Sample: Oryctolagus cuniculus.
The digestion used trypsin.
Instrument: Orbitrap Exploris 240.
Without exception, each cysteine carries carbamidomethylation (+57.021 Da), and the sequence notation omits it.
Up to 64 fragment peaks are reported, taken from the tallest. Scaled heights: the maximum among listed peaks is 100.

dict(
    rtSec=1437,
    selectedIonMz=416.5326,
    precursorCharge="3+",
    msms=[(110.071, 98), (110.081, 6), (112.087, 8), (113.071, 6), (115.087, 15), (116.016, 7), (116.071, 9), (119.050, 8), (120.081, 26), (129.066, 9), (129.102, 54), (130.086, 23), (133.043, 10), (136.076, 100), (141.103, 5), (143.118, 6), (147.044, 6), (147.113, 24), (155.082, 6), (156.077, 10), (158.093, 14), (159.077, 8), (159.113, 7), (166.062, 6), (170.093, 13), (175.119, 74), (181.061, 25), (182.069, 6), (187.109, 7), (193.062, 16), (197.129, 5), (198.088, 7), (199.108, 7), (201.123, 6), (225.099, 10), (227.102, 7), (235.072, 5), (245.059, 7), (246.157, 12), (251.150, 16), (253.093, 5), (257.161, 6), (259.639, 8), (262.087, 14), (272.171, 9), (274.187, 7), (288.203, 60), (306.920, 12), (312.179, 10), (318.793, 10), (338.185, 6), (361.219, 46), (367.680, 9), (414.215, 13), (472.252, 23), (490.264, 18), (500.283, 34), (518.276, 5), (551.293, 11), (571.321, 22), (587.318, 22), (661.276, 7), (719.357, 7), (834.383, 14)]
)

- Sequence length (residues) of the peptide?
  Residue count: 10.

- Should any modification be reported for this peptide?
  The answer is no.

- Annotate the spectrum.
  y1+ +R (175.119); y2+ +V (274.187); y3+ +S (361.219); y4+ +E (490.264); y5+ +P (587.318); y7+ +SC (834.383); b3+ +YLH (414.215); b5+ +SC (661.276); y1-NH3+ (158.093); y2-NH3+ (257.161); y4-H2O+ (472.252); internal SV-CO (159.113); internal SV (187.109); internal PE-CO (199.108); internal HS (225.099); internal PE (227.102); internal LH (251.150); internal LHS (338.185); imm. H (110.071); imm. R-NH3 (112.087); imm. C(cam) (133.043); imm. Y (136.076)

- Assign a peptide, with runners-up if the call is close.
  YLHSCPESVR
Match confidence: 99%

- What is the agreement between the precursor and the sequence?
  We calculate m/z 416.5328, so the error is -0.4 ppm.

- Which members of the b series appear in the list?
  b3 and b5.